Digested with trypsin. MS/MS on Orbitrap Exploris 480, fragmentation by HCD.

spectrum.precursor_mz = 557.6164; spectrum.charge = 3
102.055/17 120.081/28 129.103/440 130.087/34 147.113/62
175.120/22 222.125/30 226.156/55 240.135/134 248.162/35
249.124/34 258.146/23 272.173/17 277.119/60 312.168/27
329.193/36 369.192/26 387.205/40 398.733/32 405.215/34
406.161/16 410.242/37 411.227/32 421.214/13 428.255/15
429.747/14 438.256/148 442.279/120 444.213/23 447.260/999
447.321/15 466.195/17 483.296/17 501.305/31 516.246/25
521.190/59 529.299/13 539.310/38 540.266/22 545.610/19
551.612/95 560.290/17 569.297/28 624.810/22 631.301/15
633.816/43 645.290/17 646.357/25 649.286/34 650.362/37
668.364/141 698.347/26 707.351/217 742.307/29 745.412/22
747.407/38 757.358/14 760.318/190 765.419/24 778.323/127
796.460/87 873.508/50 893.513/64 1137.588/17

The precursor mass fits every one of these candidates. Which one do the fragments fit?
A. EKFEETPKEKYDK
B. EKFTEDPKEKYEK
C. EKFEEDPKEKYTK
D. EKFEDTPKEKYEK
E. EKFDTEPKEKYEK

Choice C, EKFEEDPKEKYTK.

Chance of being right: 99%
Ion assignments: 447.260 = y7^2, 129.103 = y1-H2O, 707.351 = y11^2, 760.318 = b6-H2O, 438.256 = y7-H2O^2, 668.364 = y5, 240.135 = b2-H2O, 778.323 = b6, 551.612 = precursor-H2O^3, 796.460 = y6, 893.513 = y7, 147.113 = y1, 277.119 = int. FE, 521.190 = int. FEED, 226.156 = int. PK, 633.816 = y10^2, 387.205 = b3-H2O, 747.407 = int. PKEKYT, 248.162 = y2, 249.124 = int. FE-CO, 130.087 = y1-NH3, 405.215 = b3, 398.733 = y6^2, 411.227 = y3, 120.081 = imm. F, 569.297 = y9^2, 698.347 = y11-H2O^2, 646.357 = int. PKEKY, 516.246 = b4-H2O, 258.146 = b2, 624.810 = y10-H2O^2, 645.290 = b5-H2O, 102.055 = a1, 560.290 = y9-H2O^2, 483.296 = int. PKEK, 1137.588 = y9, 406.161 = int. FEE